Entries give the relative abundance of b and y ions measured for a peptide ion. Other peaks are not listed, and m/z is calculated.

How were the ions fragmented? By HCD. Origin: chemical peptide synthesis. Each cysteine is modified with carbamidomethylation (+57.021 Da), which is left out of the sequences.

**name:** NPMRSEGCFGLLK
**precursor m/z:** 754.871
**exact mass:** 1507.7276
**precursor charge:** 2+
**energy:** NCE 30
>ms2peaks
147.113 / 85 "y1+"
260.197 / 81 "y2+"
343.143 / 3 "b3+"
373.281 / 12 "y3+"
430.302 / 20 "y4+"
466.689 / 5 "b8++"
499.245 / 11 "b4+"
540.224 / 4 "b9++"
568.734 / 93 "b10++"
577.371 / 11 "y5+"
586.277 / 3 "b5+"
625.276 / 26 "b11++"
649.323 / 4 "y11++"
681.818 / 3 "b12++"
697.850 / 20 "y12++"
715.319 / 17 "b6+"
794.423 / 12 "y7+"
932.371 / 19 "b8+"
1010.498 / 16 "y9+"
1079.440 / 15 "b9+"
1136.461 / 82 "b10+"
1249.545 / 100 "b11+"
1362.629 / 58 "b12+"
END

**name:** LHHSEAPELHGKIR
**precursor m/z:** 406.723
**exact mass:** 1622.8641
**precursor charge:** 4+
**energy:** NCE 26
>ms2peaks
175.119 / 5 "y1+"
194.608 / 3 "b3++"
237.163 / 2 "y4++"
238.124 / 1 "b4++"
251.150 / 10 "b2+"
288.203 / 4 "y2+"
302.646 / 24 "b5++"
305.693 / 21 "y5++"
317.191 / 35 "y8+++"
338.164 / 21 "b6++"
340.870 / 1 "y9+++"
362.235 / 24 "y6++"
384.525 / 1 "b10+++"
386.690 / 4 "b7++"
388.209 / 14 "b3+"
416.298 / 3 "y3+"
426.756 / 11 "y7++"
451.212 / 8 "b8++"
458.581 / 16 "y12+++"
473.319 / 44 "y4+"
475.283 / 100 "y8++"
504.267 / 44 "y13+++"
507.754 / 2 "b9++"
510.801 / 31 "y9++"
575.322 / 4 "y10++"
576.283 / 1 "b10++"
604.284 / 11 "b5+"
610.378 / 18 "y5+"
618.838 / 15 "y11++"
675.321 / 12 "b6+"
687.368 / 4 "y12++"
723.462 / 10 "y6+"
852.505 / 6 "y7+"
901.416 / 6 "b8+"
949.558 / 2 "y8+"
END

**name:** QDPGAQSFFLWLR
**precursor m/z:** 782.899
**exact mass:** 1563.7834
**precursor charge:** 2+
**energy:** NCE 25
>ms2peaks
175.119 / 3 "y1+"
244.093 / 7 "b2+"
288.203 / 4 "y2+"
469.204 / 3 "b5+"
474.282 / 6 "y3+"
587.366 / 3 "y4+"
597.263 / 2 "b6+"
661.356 / 100 "y11++"
718.870 / 4 "y12++"
734.435 / 6 "y5+"
881.503 / 5 "y6+"
968.535 / 13 "y7+"
1091.516 / 1 "b10+"
1096.594 / 10 "y8+"
1167.631 / 2 "y9+"
1224.652 / 3 "y10+"
1321.705 / 16 "y11+"
1436.732 / 1 "y12+"
END

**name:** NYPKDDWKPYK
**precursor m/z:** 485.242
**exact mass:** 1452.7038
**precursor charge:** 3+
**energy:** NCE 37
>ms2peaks
147.113 / 33 "y1+"
204.118 / 1 "y3++"
278.114 / 5 "b2+"
310.176 / 33 "y2+"
361.205 / 9 "y5++"
375.166 / 2 "b3+"
407.229 / 100 "y3+"
418.719 / 1 "y6++"
476.232 / 2 "y7++"
535.324 / 16 "y4+"
540.280 / 11 "y8++"
588.806 / 21 "y9++"
721.403 / 11 "y5+"
733.315 / 2 "b6+"
836.430 / 6 "y6+"
951.457 / 22 "y7+"
1079.552 / 8 "y8+"
1176.605 / 1 "y9+"
END

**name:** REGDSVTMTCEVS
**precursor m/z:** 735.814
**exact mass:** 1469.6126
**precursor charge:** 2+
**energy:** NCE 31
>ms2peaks
106.050 / 4 "y1+"
205.118 / 23 "y2+"
286.151 / 2 "b2+"
373.177 / 12 "b7++"
438.698 / 9 "b8++"
458.199 / 17 "b4+"
489.221 / 34 "b9++"
494.192 / 7 "y4+"
545.231 / 8 "b5+"
569.237 / 5 "b10++"
595.239 / 3 "y5+"
633.758 / 13 "b11++"
644.300 / 46 "b6+"
745.348 / 48 "b7+"
876.388 / 70 "b8+"
977.436 / 54 "b9+"
1137.466 / 20 "b10+"
1266.509 / 100 "b11+"
END

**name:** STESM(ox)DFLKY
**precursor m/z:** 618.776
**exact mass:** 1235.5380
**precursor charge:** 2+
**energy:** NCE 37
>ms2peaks
182.081 / 29 "y1+"
189.087 / 43 "b2+"
310.176 / 100 "y2+"
318.130 / 4 "b3+"
423.260 / 19 "y3+"
528.239 / 3 "b9++"
570.329 / 11 "y4+"
667.224 / 4 "b6+"
685.356 / 12 "y5+"
832.391 / 7 "y6+"
919.423 / 18 "y7+"
1048.466 / 12 "y8+"
END

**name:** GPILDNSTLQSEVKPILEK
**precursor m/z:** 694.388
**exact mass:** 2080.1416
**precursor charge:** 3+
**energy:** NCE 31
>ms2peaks
147.113 / 17 "y1+"
155.081 / 24 "b2+"
268.166 / 31 "b3+"
276.155 / 7 "y2+"
381.250 / 19 "b4+"
496.277 / 5 "b5+"
585.840 / 4 "y10++"
798.399 / 3 "b8+"
850.957 / 100 "y15++"
907.499 / 21 "y16++"
911.483 / 8 "b9+"
1170.673 / 7 "y10+"
END

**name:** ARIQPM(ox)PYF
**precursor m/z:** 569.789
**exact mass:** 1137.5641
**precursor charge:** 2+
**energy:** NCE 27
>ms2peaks
166.086 / 33 "y1+"
283.674 / 11 "b5++"
329.150 / 7 "y2+"
357.192 / 40 "b6++"
405.718 / 10 "b7++"
426.202 / 28 "y3+"
469.288 / 40 "b4+"
487.250 / 6 "b8++"
670.291 / 12 "y5+"
713.376 / 100 "b6+"
973.492 / 11 "b8+"
END

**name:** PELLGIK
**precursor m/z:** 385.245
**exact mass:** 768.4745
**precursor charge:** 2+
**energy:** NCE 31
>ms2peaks
147.113 / 61 "y1+"
227.103 / 68 "b2+"
260.197 / 11 "y2+"
317.218 / 42 "y3+"
340.187 / 42 "b3+"
430.302 / 35 "y4+"
453.271 / 6 "b4+"
510.292 / 23 "b5+"
543.386 / 76 "y5+"
623.376 / 2 "b6+"
672.429 / 100 "y6+"
END